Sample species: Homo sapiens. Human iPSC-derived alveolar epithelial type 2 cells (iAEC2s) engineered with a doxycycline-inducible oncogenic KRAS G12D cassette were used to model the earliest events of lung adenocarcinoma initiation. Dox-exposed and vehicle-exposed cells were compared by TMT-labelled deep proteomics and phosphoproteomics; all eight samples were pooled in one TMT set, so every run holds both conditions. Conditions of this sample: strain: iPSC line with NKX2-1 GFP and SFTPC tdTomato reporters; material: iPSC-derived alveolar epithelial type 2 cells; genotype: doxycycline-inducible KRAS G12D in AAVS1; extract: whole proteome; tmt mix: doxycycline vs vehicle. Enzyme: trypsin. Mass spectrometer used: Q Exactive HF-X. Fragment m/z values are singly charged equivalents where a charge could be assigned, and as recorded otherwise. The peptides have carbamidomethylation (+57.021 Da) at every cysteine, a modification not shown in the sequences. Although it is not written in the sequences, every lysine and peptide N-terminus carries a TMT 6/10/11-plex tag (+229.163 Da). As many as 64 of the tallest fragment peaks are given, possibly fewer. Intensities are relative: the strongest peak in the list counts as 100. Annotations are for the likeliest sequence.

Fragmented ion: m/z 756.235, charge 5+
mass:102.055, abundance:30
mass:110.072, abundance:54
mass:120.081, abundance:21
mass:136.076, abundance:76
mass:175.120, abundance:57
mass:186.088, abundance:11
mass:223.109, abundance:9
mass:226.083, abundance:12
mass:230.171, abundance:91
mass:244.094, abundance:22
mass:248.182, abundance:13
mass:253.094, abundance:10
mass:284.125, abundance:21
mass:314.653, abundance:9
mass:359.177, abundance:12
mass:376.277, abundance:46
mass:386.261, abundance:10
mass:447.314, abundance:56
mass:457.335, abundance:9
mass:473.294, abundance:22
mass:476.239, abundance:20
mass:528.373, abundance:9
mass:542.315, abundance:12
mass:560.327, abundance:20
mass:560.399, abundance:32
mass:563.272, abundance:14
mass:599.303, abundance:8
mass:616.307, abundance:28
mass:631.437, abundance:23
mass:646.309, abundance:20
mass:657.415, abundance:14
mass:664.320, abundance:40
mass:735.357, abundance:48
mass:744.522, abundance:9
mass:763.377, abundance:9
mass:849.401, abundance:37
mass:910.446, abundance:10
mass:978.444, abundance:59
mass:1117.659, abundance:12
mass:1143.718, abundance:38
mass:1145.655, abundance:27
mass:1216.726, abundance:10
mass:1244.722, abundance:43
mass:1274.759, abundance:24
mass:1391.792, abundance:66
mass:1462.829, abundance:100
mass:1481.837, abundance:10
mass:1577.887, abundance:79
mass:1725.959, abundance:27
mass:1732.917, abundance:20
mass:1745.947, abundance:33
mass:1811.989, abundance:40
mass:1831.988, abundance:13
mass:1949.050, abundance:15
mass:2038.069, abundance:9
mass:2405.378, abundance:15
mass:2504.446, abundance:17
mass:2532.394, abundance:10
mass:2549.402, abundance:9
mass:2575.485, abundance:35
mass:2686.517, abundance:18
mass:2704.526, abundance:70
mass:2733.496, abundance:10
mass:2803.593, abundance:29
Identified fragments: 102.055 [immonium E]; 120.081 [immonium F]; 230.171 [cleaved tag]; 284.125 [int PAD]; 376.277 [y1+]; 447.314 [y2+]; 560.399 [y3+]; 631.437 [y4+]; 744.522 [y5+]; 1117.659 [a6+]; 1145.655 [b6+]; 1216.726 [a7+]; 1244.722 [b7+]; 1391.792 [b8+]; 1462.829 [b9+]; 1745.947 [b12+]; 2733.496 [b19+]
Best match: KLGNNCVFAPADVTSEKDVQTALALAK
Certainty: highly likely, 90%
PTMs: only the fixed ones; Backbone bonds with an ion: 11 of 26; Source protein: 3-hydroxyacyl-CoA dehydrogenase type-2 (HSD17B10, Q99714); Protein's organism: Homo sapiens; Observed mass: 3776.139 Da; Order not shown by the fragments: K1-C6, P10-D12, V13-V19, Q20-A22